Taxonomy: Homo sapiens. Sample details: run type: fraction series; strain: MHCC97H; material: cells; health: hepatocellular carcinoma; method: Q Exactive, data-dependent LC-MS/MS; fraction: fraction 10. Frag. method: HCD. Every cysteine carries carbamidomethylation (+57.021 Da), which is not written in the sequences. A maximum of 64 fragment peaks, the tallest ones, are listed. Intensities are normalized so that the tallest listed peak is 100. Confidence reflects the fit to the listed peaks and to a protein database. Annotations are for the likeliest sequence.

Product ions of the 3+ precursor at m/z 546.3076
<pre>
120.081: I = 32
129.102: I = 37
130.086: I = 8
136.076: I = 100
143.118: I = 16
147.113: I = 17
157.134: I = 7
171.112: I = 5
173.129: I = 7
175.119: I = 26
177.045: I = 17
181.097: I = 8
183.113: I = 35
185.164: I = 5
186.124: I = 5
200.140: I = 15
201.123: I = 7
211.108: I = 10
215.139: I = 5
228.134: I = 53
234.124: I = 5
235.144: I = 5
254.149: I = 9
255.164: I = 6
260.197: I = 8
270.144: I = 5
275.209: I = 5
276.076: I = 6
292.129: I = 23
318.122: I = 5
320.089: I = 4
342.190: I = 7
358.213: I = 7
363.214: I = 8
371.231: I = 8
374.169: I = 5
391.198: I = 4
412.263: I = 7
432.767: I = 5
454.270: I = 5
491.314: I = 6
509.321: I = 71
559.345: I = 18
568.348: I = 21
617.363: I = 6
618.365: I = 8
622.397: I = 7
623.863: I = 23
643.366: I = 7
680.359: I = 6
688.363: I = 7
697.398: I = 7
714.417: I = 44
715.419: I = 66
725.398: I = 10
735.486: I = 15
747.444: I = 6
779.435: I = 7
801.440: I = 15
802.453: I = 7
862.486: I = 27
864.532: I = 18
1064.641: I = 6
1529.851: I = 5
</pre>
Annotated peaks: y(1) +K 147.113, y(2) +K 275.209, y(3) +H 412.263, y(4) +P 509.321, y(4)++ 255.164, y(5) +I 622.397, y(6) +L 735.486, y(7) +E 864.532, y(7)++ 432.767, y(9) +SL 1064.641, y(10)++ +A 568.348, b(2) +[-17.0265]-QV 211.108, b(3) +Y 374.169, y(1)-H2O 129.102, y(1)-NH3 130.086, y(10)-H2O++ 559.345, y(11)-NH3++ 623.863, a(2) 183.113, int PHK 363.214, int VYQ 391.198, imm. Y 136.076
Sequence: [-17.0265]-QVYQASLELIPHKK
Conf.: 99%
Mods: cyclisation to pyroglutamate on the N-terminus | Protein match: Crooked neck-like protein 1 (CRNKL1, Q9BZJ0) | Observed mass: 1635.901 Da | Order taken from the database: Q1-V2, S6-L7